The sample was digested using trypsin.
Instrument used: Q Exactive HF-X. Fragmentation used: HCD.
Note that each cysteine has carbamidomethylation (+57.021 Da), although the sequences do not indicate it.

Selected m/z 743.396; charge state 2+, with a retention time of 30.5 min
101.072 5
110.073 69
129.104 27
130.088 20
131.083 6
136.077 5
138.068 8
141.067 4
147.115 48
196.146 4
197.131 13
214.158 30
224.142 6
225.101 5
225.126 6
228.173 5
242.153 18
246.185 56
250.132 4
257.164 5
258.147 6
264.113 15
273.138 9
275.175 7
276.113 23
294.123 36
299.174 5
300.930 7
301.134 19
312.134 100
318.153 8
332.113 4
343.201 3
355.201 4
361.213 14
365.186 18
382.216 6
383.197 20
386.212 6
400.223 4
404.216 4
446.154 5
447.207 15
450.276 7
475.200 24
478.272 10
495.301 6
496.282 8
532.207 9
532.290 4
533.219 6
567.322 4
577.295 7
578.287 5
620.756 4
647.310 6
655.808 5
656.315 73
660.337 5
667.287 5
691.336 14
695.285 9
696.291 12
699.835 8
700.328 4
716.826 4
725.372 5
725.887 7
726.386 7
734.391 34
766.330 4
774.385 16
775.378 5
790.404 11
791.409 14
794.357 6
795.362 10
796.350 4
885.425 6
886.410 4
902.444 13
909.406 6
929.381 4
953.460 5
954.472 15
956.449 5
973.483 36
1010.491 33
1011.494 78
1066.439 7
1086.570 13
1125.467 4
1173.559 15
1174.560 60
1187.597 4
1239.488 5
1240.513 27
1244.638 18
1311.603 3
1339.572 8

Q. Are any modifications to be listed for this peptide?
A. Nope.

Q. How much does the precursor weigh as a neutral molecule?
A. 1484.777 Da, which is the difference m/z − 1.00728 multiplied by 2.

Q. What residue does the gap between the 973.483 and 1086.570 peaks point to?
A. The peaks are 113.087 apart, matching leucine or isoleucine (L/I) with residue mass 113.084.

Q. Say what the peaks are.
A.
147.115,y1 +K
275.175,y2 +Q
404.216,y3 +E
660.337,y5 +QQ
774.385,y6 +N
902.444,y7 +Q
973.483,y8 +A
1086.570,y9 +L
1244.638,y11 +GT
242.153,b2 +QL
299.174,b3 +G
400.223,b4 +T
129.104,y1-18
130.088,y1-17
257.164,y2-18
258.147,y2-17
386.212,y3-18
885.425,y7-17
956.449,y8-17
224.142,b2-18
225.126,b2-17
382.216,b4-18
383.197,b4-17
495.301,b5-18
496.282,b5-17
567.322,b6-17
101.072,a1
214.158,a2
734.391,prec-18^2
343.201,int GTLA

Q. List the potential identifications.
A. QLGTLAQNQQEQK
Confidence in the match: 0.99

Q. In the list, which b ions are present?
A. b2, b3 and b4.

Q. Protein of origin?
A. histidine kinase (CKN69_08245, A0A2R7ZZ88, Carnobacterium divergens), residues 110 to 122.

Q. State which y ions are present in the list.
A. y1, y2, y3, y5, y6, y7, y8, y9 and y11.